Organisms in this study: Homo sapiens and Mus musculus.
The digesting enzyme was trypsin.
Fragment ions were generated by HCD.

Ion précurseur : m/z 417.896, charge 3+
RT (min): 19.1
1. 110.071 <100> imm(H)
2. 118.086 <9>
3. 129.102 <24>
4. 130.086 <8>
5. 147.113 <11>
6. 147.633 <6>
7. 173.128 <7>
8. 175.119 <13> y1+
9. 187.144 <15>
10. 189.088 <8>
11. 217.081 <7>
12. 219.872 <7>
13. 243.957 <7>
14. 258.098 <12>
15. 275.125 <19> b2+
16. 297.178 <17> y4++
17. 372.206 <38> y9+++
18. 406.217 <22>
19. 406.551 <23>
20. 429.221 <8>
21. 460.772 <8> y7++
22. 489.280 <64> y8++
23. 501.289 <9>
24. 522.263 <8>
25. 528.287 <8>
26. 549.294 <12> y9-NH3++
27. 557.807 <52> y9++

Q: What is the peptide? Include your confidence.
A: HHGLVDRVYR (secure)